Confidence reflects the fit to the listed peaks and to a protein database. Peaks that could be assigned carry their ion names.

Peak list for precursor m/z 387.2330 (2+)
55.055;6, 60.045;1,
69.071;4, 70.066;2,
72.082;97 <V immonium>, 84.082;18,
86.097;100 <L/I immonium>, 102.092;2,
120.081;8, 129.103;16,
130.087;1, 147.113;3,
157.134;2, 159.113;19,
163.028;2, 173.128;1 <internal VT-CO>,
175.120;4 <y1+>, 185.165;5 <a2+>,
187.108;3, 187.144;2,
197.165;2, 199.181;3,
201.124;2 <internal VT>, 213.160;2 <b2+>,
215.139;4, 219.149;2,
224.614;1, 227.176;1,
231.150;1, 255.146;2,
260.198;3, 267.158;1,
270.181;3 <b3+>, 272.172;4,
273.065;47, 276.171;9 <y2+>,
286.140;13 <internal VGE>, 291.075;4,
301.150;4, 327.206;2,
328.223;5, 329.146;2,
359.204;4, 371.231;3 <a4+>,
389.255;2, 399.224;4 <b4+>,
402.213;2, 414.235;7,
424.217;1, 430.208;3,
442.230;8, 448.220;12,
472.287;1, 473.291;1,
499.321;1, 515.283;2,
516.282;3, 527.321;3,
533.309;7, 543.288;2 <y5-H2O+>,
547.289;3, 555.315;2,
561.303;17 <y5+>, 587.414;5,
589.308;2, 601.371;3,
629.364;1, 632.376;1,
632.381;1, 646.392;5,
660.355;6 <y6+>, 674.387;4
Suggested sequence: IVGEVTR (0.75)
Precursor neutral mass: 772.451 Da

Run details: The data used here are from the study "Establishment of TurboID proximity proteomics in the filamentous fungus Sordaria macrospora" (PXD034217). The sample comes from Sordaria macrospora. Mycelium ground in liquid nitrogen, lysed, SDS-denatured; biotinylated proteins enriched on Strep-Tactin Sepharose, short SDS-PAGE, in-gel trypsin digest, C18 StageTips; nanoLC C18 50 cm, Q Exactive HF, HCD, label-free quantification (MaxQuant). Experimental condition: material: mycelium; medium: Sordaria Westergaard's medium with 50 nM biotin and 40 mg/L arginine; time: 4 days growth; treatment: biotin boost 10 µM, 30 min; extract: biotin affinity purification (Strep-Tactin). Proteins were subjected to digestion with trypsin. Which instrument? Q Exactive HF. Processing: isotope clusters collapsed and converted to charge 1; other peaks left as measured.